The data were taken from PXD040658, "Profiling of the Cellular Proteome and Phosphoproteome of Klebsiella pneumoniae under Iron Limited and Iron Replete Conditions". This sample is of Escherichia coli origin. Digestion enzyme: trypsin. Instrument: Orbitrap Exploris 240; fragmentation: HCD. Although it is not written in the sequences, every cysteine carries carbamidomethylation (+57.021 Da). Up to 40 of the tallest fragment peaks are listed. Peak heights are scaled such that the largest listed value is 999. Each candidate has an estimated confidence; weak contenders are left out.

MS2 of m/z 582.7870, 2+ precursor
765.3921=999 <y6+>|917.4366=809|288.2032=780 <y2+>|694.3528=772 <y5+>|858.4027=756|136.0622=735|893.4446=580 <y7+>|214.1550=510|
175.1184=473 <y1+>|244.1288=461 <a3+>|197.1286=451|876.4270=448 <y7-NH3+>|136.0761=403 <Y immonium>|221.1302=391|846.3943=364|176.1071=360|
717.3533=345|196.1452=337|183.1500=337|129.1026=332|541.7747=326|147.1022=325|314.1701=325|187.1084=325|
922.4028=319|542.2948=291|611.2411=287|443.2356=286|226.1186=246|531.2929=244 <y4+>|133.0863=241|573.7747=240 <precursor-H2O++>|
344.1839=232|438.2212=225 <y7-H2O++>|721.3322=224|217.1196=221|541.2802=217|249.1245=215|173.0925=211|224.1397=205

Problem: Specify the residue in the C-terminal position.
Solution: Arginine, written R.

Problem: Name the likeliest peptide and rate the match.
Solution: GDVQAYQDIR
How sure: confident